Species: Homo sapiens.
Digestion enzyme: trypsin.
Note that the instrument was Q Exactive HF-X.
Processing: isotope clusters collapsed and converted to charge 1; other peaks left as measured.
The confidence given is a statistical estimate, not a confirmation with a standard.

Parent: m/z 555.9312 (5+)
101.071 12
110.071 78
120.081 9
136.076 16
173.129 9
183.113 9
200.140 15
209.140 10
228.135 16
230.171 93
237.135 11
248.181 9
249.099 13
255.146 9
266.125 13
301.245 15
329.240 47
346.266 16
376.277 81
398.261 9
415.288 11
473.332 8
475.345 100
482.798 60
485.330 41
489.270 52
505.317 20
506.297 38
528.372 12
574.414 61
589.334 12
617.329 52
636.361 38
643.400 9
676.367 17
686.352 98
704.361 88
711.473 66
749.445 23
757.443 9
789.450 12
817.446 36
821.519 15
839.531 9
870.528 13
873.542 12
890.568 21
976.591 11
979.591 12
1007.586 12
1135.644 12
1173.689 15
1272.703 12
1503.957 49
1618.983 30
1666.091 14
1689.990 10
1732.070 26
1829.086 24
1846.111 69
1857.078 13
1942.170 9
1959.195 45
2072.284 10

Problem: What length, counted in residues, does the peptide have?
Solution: 18 residues in total.

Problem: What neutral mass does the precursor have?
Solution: Applying (m/z − 1.00728) × 5 yields 2774.620 Da.

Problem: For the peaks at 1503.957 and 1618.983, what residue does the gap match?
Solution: The gap comes to 115.026. The residue that fits is aspartate (D), residue mass 115.027.

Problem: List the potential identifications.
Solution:
* (tmt)-VC(cam)QSLINLDGK(tmt)LHQHVVK(tmt) (0.99)

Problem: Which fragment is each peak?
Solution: imm. Q = 101.071, imm. H = 110.071, internal IN-CO = 200.140, internal HV-CO = 209.140, internal IN = 228.135, tag ion = 230.171, internal HV = 237.135, internal HQ = 266.125, a1 = 301.245, b1 = 329.240, y1 = 376.277, internal GK(tmt) = 415.288, y2 = 475.345, b2 = 489.270, internal GK(tmt)L = 528.372, y3 = 574.414, a3 = 589.334, b3 = 617.329, internal LDGK(tmt) = 643.400, a4 = 676.367, b4-H2O = 686.352, b4 = 704.361, y4 = 711.473, a5 = 789.450, b5 = 817.446, y5 = 839.531, y6 = 976.591, y9 = 1503.957, y10 = 1618.983, y11 = 1732.070, y12-NH3 = 1829.086, y12 = 1846.111, y13-NH3 = 1942.170, y13 = 1959.195, y14 = 2072.284

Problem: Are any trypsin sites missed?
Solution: 1 in total, after K11.